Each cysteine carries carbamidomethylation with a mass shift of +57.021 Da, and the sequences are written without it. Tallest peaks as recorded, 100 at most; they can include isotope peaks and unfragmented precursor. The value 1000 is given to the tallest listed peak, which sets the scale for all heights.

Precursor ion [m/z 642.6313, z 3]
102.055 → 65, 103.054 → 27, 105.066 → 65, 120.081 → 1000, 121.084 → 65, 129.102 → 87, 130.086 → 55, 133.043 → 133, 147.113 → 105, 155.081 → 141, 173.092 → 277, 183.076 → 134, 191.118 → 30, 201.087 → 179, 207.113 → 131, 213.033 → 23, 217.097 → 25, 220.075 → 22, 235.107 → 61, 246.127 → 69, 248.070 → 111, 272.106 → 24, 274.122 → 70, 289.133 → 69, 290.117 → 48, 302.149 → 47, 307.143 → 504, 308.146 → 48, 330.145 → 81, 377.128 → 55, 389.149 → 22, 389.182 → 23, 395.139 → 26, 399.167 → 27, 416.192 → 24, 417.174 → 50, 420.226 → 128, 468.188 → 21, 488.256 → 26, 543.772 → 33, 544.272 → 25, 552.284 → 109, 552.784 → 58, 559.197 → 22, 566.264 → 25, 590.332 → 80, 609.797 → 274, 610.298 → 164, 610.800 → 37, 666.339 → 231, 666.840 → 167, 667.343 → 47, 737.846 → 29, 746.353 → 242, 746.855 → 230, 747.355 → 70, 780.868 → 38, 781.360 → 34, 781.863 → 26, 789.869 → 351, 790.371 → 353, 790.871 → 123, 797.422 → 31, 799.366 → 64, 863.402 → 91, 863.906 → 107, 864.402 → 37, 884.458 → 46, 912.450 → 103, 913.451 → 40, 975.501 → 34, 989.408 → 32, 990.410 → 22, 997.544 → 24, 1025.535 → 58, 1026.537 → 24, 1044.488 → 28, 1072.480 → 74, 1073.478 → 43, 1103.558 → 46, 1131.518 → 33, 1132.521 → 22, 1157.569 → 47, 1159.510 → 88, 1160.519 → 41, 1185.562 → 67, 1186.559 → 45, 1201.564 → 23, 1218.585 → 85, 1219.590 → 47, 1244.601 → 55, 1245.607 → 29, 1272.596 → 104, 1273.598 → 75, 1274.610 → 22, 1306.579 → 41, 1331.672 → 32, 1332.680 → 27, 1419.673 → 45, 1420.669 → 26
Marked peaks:
- 147.11: y1 +K
- 307.14: y2 +C
- 420.23: y3 +I
- 590.33: y5 +GI
- 975.50: y8 +NRD
- 488.26: y8^2
- 1103.56: y9 +Q
- 552.28: y9^2
- 1218.59: y10 +D
- 609.80: y10^2
- 1331.67: y11 +I
- 666.34: y11^2
- 746.35: y12^2 +C
- 789.87: y13^2 +S
- 863.40: y14^2 +F
- 201.09: b2 +EA
- 129.10: y1-H2O
- 130.09: y1-NH3
- 289.13: y2-H2O
- 290.12: y2-NH3
- 543.77: y9-NH3^2
- 1201.56: y10-NH3
- 737.85: y12-NH3^2
- 780.87: y13-H2O^2
- 183.08: b2-H2O
- 330.15: b3-H2O
- 417.17: b4-H2O
- 102.06: a1
- 173.09: a2
- 207.11: internal FS-CO
- 217.10: internal FS-H2O
- 220.08: internal SC-CO
- 235.11: internal FS
- 246.13: internal CI-CO
- 248.07: internal SC
- 274.12: internal CI
- 377.13: internal FSC-H2O
- 389.15: internal CID
- 395.14: internal FSC
- 120.08: Imm-F
- 133.04: Imm-C(cam)
- 121.08: Imm-F iso1
- 308.15: y2 iso1
- 544.27: y9-NH3^2 iso1
- 552.78: y9^2 iso1
- 610.30: y10^2 iso1
- 610.80: y10^2 iso2
- 666.84: y11^2 iso1
- 667.34: y11^2 iso2
- 746.86: y12^2 iso1
- 747.36: y12^2 iso2
- 790.37: y13^2 iso1
- 790.87: y13^2 iso2
- 863.91: y14^2 iso1
- 864.40: y14^2 iso2
- 1219.59: y10 iso1
- 1332.68: y11 iso1
Candidate: EAFSCIDQNRDGIICK
Estimated confidence: 99%
Elemental formula: C79H128N24O28S2
Precursor mass error: -2.6 ppm
Explained intensity: 78%
Bonds covered: 11 of 15
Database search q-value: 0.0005
Protein match: Myosin regulatory light chain 2, atrial isoform (MYL7, Q01449)
Taxon: Homo sapiens
Order not fixed by the main ion series: E1-A2, N9-D11, G12-I13

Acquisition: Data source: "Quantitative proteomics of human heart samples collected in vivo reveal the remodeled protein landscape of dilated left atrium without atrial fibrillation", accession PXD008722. The sample was sourced from Homo sapiens. Protease: trypsin. How were the spectra acquired? On Q Exactive, using HCD.